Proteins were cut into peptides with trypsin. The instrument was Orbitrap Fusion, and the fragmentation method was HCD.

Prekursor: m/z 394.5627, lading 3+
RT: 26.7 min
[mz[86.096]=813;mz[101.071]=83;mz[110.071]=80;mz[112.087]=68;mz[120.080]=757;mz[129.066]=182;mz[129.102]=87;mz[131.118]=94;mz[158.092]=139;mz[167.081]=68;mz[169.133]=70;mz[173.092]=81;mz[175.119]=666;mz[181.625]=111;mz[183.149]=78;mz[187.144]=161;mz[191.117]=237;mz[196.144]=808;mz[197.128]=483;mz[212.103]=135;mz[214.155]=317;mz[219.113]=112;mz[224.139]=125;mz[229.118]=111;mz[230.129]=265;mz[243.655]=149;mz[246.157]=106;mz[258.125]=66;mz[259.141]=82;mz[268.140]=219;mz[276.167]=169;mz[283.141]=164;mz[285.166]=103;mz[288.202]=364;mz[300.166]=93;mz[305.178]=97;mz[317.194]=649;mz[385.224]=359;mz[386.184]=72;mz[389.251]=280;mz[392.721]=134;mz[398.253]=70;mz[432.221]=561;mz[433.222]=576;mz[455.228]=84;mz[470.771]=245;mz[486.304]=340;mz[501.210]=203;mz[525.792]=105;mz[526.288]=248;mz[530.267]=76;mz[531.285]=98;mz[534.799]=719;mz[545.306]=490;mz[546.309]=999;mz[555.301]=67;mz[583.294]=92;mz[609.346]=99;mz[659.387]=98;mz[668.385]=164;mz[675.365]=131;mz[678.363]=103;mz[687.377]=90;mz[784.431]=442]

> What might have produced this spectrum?
LQRPGGSPLTR
Probability: 99%
Other candidates: -

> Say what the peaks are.
y(1)+ 175.12; y(2)+ 276.17; y(3)+ 389.25; y(4)+ 486.30; y(4)++ 243.66; y(7)+ 687.38; y(8)+ 784.43; y(8)++ 392.72; y(9)++ 470.77; y(10)++ 534.80; b(3)+ 398.25; b(6)+ 609.35; b(6)++ 305.18; y(1)-NH3+ 158.09; y(2)-NH3+ 259.14; y(10)-H2O++ 525.79; y(10)-NH3++ 526.29; b(2)-H2O+ 224.14; b(3)-NH3++ 191.12; b(7)-H2O+ 678.36; a(2)+ 214.16; internal-PGG 212.10; imm(L/I) 86.10; imm(Q) 101.07; imm(R-NH3) 112.09

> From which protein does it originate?
Protein NRT1/ PTR FAMILY 8.1 (NPF8.1, Q9M390), residues 237 to 247.

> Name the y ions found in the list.
y1, y2, y3, y4, y7, y8, y9 and y10.

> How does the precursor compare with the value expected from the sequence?
Error in ppm: -1.2 (calculated m/z 394.5632).

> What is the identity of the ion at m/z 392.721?
The peak at m/z 392.721 is the ion y(8)++, which here means the last 8 residues (PGGSPLTR), charge 2+.